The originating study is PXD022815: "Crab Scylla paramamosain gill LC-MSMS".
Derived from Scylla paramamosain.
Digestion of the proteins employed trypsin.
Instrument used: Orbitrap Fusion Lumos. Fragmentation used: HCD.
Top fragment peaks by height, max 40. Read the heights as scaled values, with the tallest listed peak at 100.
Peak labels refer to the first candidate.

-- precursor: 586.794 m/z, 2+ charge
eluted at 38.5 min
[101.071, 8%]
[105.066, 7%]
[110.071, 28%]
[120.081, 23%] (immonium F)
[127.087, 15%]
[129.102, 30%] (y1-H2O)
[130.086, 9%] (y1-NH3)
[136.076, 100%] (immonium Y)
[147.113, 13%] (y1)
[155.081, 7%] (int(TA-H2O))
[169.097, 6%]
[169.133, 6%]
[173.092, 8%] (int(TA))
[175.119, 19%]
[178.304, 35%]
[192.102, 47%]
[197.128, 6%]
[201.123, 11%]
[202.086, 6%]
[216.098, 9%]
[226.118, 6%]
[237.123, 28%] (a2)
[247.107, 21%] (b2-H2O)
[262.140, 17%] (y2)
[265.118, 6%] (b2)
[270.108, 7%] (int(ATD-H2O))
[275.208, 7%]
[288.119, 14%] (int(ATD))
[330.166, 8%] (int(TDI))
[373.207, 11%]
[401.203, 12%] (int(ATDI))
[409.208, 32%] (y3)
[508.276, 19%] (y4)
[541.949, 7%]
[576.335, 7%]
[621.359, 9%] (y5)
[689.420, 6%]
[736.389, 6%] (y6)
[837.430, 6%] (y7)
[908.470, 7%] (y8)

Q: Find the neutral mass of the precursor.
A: 1171.573 Da [(m/z − 1.00728) × 2].

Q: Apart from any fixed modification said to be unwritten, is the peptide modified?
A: No reportable modification.

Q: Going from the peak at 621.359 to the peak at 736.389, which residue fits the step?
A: Gap 115.030: aspartate (D), residue mass 115.027.

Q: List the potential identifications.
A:
  YTATDIVFDK [99%]

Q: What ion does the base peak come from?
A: At m/z 136.076 the ion is immonium Y, which denotes the immonium ion of tyrosine.

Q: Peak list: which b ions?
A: b2.

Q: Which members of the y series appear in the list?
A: y1, y2, y3, y4, y5, y6, y7 and y8.